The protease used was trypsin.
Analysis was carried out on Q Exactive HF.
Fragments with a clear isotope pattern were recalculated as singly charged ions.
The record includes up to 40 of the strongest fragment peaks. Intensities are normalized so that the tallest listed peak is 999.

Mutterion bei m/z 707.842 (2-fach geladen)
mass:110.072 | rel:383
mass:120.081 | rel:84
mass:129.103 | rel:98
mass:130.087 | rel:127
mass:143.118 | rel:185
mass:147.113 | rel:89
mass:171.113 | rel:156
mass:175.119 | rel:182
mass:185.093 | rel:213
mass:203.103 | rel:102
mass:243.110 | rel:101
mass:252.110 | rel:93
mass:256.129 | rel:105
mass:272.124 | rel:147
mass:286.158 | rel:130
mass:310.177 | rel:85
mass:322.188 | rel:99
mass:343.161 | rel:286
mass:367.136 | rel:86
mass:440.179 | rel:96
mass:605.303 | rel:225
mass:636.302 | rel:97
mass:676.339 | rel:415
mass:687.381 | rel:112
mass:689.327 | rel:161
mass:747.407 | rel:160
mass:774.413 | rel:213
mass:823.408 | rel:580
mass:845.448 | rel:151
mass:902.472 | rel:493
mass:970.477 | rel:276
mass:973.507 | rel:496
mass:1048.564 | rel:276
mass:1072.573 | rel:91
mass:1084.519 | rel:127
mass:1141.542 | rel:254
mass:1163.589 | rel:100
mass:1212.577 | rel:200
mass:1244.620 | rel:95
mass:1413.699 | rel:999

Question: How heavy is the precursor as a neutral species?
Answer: Taking the proton mass 1.00728 off the m/z and then multiplying by 2 gives 1413.669 Da.

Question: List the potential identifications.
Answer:
* TTAGNFFASNQTR | confident, 99%

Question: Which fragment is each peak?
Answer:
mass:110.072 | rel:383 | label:?
mass:120.081 | rel:84 | label:immonium F
mass:129.103 | rel:98 | label:?
mass:130.087 | rel:127 | label:?
mass:143.118 | rel:185 | label:?
mass:147.113 | rel:89 | label:?
mass:171.113 | rel:156 | label:?
mass:175.119 | rel:182 | label:y1
mass:185.093 | rel:213 | label:b2-H2O
mass:203.103 | rel:102 | label:b2
mass:243.110 | rel:101 | label:internal AGN
mass:252.110 | rel:93 | label:?
mass:256.129 | rel:105 | label:b3-H2O
mass:272.124 | rel:147 | label:?
mass:286.158 | rel:130 | label:?
mass:310.177 | rel:85 | label:?
mass:322.188 | rel:99 | label:?
mass:343.161 | rel:286 | label:?
mass:367.136 | rel:86 | label:?
mass:440.179 | rel:96 | label:?
mass:605.303 | rel:225 | label:y5
mass:636.302 | rel:97 | label:?
mass:676.339 | rel:415 | label:y6
mass:687.381 | rel:112 | label:?
mass:689.327 | rel:161 | label:?
mass:747.407 | rel:160 | label:?
mass:774.413 | rel:213 | label:?
mass:823.408 | rel:580 | label:y7
mass:845.448 | rel:151 | label:?
mass:902.472 | rel:493 | label:?
mass:970.477 | rel:276 | label:y8
mass:973.507 | rel:496 | label:?
mass:1048.564 | rel:276 | label:?
mass:1072.573 | rel:91 | label:?
mass:1084.519 | rel:127 | label:y9
mass:1141.542 | rel:254 | label:y10
mass:1163.589 | rel:100 | label:?
mass:1212.577 | rel:200 | label:y11
mass:1244.620 | rel:95 | label:?
mass:1413.699 | rel:999 | label:?

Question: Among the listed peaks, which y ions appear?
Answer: y1, y5, y6, y7, y8, y9, y10 and y11.